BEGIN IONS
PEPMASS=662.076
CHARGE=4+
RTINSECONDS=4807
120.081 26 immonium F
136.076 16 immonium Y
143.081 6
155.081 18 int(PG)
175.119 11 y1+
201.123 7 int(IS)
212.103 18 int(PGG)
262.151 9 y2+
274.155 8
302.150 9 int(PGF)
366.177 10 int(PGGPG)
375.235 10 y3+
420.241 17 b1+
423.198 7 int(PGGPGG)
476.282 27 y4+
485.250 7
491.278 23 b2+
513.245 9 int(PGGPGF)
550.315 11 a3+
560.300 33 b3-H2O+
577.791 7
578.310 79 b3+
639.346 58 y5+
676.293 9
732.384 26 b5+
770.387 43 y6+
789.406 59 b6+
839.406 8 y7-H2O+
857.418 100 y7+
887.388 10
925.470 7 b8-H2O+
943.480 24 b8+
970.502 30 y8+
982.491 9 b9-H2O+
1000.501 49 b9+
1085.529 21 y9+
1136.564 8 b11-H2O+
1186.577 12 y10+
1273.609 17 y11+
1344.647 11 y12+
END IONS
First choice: [TMTpro]-DASPGGPGGPGFASTDISMYTLSR, confident
Theoretical neutral mass: 2644.2764 Da
Intensity explained: 95%
Bond coverage: 19 of 23
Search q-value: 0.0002
Source protein: Voltage-dependent calcium channel gamma-8 subunit (Cacng8, Q8VHW5)
Residues: 288-311
Organism: Rattus norvegicus
Order not fixed by the main ion series: P4-G5, P7-G8, P10-F12

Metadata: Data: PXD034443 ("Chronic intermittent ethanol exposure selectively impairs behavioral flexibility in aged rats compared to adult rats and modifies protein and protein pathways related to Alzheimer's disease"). Taxonomy: Rattus norvegicus. Sample details: material: hippocampus; time: aged (70 weeks old at start); tmt mix: ethanol gavage and water gavage rats; fraction: 22. Enzyme: trypsin. Analysis was carried out on Q Exactive HF.